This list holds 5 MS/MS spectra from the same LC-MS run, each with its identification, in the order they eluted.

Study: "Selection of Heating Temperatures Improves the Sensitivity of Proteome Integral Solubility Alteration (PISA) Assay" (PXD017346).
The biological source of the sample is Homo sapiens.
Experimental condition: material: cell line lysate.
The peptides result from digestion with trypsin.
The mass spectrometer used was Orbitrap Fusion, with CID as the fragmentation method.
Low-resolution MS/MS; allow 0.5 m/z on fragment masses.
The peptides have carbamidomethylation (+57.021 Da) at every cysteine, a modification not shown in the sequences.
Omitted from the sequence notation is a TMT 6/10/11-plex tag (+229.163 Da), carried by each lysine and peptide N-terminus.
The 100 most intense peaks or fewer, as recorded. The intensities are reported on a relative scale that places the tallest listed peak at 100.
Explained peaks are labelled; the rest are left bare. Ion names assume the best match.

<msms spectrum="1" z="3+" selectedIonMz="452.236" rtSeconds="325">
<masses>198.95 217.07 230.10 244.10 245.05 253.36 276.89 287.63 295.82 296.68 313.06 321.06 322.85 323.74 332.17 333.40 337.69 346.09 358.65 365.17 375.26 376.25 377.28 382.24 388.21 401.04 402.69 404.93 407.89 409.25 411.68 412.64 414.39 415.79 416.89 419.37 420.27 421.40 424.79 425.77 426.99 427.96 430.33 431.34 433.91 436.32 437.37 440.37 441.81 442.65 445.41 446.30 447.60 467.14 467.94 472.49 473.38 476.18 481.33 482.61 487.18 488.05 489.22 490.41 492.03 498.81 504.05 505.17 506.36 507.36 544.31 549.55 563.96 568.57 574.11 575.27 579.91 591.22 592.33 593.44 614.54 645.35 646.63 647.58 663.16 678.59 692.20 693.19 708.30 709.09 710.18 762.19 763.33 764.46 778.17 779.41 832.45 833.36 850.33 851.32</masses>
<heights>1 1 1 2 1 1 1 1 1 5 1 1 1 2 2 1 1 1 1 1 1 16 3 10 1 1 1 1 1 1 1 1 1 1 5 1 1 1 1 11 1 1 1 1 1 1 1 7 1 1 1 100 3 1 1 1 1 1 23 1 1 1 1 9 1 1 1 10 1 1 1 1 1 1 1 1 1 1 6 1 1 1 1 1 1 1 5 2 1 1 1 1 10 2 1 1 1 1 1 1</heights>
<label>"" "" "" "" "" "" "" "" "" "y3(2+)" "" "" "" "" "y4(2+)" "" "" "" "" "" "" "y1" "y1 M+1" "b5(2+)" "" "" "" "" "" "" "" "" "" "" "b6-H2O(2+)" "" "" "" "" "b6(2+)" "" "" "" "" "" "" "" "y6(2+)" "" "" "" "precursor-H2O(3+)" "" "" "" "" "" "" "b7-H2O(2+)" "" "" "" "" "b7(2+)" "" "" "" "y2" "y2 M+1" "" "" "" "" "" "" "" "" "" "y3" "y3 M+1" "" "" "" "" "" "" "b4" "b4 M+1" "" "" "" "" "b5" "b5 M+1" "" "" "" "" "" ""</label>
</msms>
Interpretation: DMSEASEK 0.98
Protein's organism: Homo sapiens

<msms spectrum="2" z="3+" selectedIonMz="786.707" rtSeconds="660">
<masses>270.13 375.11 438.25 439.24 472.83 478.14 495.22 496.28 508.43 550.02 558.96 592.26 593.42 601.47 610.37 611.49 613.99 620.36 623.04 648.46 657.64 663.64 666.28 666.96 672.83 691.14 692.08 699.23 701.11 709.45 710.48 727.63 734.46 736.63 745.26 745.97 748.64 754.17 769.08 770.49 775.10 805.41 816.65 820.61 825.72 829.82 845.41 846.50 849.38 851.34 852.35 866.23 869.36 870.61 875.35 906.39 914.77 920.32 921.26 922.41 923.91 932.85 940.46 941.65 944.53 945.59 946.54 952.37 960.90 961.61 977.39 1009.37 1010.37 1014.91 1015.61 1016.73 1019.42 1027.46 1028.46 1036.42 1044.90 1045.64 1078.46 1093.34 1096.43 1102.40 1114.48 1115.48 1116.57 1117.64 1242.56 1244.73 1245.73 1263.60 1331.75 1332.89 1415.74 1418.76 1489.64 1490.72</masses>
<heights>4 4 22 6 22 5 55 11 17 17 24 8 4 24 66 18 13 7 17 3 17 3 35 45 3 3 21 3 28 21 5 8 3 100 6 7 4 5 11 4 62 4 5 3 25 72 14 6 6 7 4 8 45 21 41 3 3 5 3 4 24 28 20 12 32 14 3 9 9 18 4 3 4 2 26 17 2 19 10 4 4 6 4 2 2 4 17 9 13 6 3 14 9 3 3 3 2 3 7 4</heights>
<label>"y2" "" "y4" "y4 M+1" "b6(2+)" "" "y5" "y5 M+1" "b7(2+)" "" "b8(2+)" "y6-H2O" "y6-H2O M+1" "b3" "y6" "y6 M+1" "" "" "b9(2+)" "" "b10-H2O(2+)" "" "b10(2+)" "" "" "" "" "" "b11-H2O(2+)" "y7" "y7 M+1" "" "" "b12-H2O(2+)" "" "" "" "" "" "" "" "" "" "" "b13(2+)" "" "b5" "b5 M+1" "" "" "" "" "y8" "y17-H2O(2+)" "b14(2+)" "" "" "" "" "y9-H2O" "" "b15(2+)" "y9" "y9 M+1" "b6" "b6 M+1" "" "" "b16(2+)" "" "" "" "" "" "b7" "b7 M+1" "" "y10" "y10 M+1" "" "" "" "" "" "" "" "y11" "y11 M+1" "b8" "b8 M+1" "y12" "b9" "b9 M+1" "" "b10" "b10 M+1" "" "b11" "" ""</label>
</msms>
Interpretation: QNEPFVATQSSACVDGPANH 0.99
Protein's organism: Homo sapiens

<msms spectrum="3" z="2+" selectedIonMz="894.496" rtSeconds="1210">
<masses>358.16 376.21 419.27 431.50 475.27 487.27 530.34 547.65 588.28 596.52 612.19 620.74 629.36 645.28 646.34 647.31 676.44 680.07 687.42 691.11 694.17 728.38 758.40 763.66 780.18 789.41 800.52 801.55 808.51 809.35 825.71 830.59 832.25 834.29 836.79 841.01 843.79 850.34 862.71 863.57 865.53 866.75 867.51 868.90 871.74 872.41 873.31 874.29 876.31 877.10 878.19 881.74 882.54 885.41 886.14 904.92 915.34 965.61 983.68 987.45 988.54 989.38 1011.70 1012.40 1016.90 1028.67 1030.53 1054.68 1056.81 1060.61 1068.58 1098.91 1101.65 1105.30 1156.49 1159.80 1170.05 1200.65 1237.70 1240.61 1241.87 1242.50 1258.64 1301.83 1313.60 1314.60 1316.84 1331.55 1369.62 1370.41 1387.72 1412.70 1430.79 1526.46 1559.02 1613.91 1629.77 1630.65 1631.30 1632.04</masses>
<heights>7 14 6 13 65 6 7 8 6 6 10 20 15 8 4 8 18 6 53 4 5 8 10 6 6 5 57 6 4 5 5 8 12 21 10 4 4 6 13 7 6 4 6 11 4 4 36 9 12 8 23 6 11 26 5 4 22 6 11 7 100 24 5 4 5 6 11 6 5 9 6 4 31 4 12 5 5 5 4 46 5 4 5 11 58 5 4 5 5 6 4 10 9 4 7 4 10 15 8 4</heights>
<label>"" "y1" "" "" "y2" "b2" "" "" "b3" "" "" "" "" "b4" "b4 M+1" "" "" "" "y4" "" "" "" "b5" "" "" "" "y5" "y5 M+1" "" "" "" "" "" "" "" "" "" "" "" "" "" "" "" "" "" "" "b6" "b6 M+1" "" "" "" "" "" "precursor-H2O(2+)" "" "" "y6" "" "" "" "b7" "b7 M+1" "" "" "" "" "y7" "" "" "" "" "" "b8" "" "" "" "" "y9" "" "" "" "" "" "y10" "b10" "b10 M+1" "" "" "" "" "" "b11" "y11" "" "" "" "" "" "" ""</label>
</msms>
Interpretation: QETGIDDIPDVK 0.99
Protein's organism: Homo sapiens

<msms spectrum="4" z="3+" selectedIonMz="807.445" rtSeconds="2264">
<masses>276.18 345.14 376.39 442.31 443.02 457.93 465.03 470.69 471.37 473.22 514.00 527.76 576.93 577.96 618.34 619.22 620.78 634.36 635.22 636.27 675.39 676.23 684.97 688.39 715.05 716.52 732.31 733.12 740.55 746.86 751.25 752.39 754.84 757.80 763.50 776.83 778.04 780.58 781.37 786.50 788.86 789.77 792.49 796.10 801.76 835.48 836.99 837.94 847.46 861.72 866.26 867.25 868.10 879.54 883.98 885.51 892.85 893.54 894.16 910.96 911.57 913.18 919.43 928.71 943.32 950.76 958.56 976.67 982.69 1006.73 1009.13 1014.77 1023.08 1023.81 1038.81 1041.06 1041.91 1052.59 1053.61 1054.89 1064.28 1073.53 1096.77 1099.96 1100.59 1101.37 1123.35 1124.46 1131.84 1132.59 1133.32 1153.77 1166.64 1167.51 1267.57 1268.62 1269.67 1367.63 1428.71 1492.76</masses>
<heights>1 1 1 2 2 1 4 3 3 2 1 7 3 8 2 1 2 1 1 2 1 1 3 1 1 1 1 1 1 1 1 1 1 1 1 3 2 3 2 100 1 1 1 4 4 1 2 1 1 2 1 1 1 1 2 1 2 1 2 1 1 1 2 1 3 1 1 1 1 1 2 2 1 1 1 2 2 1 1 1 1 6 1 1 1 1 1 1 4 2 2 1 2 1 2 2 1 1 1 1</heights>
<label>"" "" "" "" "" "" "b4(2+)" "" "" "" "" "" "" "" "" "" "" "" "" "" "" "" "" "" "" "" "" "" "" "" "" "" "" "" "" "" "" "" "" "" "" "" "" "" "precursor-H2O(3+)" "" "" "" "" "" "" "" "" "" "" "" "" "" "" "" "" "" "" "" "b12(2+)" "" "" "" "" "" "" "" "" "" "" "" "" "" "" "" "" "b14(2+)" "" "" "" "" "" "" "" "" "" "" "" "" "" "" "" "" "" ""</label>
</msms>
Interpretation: DILKPEIM(+15.99)EEIVMETR 0.85; or another sequence or form 0.15
Protein's organism: Homo sapiens

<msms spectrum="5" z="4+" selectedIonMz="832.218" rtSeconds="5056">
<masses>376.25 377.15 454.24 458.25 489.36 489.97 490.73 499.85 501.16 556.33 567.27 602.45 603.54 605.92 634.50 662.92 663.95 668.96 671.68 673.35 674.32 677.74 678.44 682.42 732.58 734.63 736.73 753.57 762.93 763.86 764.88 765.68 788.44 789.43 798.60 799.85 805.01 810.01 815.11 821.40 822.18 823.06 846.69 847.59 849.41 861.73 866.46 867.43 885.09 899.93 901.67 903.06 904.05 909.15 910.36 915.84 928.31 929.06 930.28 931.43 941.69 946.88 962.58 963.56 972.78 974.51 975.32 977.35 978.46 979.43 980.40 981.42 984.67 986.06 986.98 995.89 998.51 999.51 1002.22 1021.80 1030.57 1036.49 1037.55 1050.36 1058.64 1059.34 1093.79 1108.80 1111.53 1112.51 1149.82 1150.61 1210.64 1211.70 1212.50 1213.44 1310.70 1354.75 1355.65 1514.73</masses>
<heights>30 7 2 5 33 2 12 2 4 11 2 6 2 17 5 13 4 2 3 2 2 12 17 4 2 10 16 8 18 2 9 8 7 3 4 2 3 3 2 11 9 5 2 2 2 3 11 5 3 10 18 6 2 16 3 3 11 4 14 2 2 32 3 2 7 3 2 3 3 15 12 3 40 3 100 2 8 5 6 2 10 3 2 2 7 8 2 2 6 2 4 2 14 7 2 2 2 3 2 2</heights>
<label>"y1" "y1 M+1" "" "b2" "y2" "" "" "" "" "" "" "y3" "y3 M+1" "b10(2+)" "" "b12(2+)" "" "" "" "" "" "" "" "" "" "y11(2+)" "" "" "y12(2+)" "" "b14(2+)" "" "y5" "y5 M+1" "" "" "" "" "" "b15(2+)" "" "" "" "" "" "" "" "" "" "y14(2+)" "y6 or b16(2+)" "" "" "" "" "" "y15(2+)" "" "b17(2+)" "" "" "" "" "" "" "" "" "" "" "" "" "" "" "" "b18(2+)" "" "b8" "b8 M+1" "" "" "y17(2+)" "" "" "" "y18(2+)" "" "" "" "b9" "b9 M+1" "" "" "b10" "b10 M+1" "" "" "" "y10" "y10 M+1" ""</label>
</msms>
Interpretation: DIPDGATVLVGGFGLCGIPENLIDALLK 0.99
Protein's organism: Homo sapiens